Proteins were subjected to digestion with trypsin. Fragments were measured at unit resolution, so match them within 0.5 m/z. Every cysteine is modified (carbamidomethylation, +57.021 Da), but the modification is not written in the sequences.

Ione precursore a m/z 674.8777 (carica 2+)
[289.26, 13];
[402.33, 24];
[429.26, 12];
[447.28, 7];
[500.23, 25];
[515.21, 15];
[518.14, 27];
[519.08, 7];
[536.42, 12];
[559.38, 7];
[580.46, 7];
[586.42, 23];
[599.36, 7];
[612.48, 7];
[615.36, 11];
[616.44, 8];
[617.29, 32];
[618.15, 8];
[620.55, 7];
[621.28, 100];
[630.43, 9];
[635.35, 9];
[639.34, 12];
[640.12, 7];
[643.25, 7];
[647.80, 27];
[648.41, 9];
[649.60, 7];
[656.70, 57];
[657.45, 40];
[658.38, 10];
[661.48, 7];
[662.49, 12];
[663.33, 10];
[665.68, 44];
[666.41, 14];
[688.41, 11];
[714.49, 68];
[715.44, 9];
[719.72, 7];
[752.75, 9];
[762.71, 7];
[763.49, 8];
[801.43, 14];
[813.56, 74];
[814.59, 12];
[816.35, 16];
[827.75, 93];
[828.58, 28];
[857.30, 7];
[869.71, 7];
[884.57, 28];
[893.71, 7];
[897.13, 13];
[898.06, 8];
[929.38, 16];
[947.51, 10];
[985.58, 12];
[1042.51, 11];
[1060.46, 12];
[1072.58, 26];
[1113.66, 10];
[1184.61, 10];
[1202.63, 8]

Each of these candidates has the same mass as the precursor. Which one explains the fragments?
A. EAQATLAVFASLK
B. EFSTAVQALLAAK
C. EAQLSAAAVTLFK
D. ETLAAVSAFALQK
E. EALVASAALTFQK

The answer is EFSTAVQALLAAK, option B. Ion matches (b and y): 1 for A, 15 for B, 1 for C, 2 for D and 2 for E.

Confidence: confident, 99%
Fragment annotation: y8 (813.56), y7 (714.49), parent-H2O++ (665.68), b6-H2O (617.29), y9 (884.57), y11 (1072.58), y4 (402.33), y6 (586.42), b8-H2O (816.35), y3 (289.26), b10 (1060.46), y8 isotope (814.59), y10 (985.58), b10-H2O (1042.51), b9 (947.51), b11-H2O (1113.66), b12-H2O (1184.61), b6 (635.35), y7 isotope (715.44), b7 (763.49), b12 (1202.63), b6-H2O isotope (618.15), b4-H2O (447.28)